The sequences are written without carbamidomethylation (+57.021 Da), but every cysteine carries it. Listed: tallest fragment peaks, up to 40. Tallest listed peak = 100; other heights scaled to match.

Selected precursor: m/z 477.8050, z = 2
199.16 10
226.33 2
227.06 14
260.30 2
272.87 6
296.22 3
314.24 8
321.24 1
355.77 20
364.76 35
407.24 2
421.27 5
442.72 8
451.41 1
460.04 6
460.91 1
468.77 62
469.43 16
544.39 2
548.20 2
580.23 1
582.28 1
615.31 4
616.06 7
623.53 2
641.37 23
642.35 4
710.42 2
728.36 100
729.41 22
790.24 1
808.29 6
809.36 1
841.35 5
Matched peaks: 260.30 -> y2 +IK; 407.24 -> y3 +F; 272.87 -> y4++ +H; 641.37 -> y5 +P; 728.36 -> y6 +S; 364.76 -> y6++; 841.35 -> y7 +L; 421.27 -> y7++; 227.06 -> b2 +LL; 314.24 -> b3 +S; 808.29 -> b7; 710.42 -> y6-H2O; 355.77 -> y6-H2O++; 296.22 -> b3-H2O; 199.16 -> a2; 468.77 -> prec-H2O++; 642.35 -> y5 iso1; 729.41 -> y6 iso1; 809.36 -> b7 iso1
Sequence: LLSPHFIK
Confidence: near certain, 99%
Not ruled out: -
Mods: none | Monoisotopic mass: 953.5698 Da | Bond coverage: 7 of 7 | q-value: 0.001 | Taxon: Oryza sativa | Precursor neutral mass: 953.595 Da | Order not shown by the fragments: none

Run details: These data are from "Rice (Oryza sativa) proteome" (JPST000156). Biological source: Oryza sativa. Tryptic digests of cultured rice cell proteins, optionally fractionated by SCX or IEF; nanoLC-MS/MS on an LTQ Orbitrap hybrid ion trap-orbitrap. Sample conditions: material: undifferentiated cultured cells; extract: tryptic digest; fraction: SCX fraction 5. Proteolysis: trypsin. The experiment used LTQ Orbitrap as its mass spectrometer. MS2 resolution: low (0.5 m/z tolerance).